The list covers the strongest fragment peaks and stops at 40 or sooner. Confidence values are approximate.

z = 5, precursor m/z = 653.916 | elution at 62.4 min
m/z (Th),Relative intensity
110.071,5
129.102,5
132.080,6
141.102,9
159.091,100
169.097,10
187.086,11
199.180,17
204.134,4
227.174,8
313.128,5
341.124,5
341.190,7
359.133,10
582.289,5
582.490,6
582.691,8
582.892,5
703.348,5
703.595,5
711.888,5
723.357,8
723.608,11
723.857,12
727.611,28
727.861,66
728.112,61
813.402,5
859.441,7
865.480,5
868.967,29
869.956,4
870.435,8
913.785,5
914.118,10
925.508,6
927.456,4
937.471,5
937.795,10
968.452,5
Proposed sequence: DGWPAMGIHGDKSQQERDWVLNEFKHGK
Match probability: 90%
Chemical formula: C144H213N43O43S; Protein match: Probable ATP-dependent RNA helicase DDX5 (DDX5, P17844); Residues: 364-391; Taxon: Homo sapiens; Neutral mass: 3264.544 Da; Order taken from the database: D1-W3, M6-I8, H9-L21, N22-K25, G27-K28
Fragment assignments:
mz,ion
110.071,immonium H
129.102,y1-H2O
159.091,immonium W
204.134,y2
341.124,b3-H2O
341.190,y3
359.133,b3
582.289,y25^5
582.490,y25^5 isotope
582.691,y25^5 2nd isotope
582.892,y25^5 3rd isotope
813.402,y20+++
859.441,y7
913.785,y23+++
914.118,y23+++ isotope
937.471,y24+++

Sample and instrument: The sample was taken from Homo sapiens. Conditions of this sample: extract: whole proteome; method: triplex SILAC (light/medium/heavy), basic reversed-phase fractionation, Q Exactive; silac mix: light lenalidomide 1 uM, medium lenalidomide 10 uM, heavy DMSO; fraction: 12. Protein digestion was performed with trypsin. Fragmentation = HCD.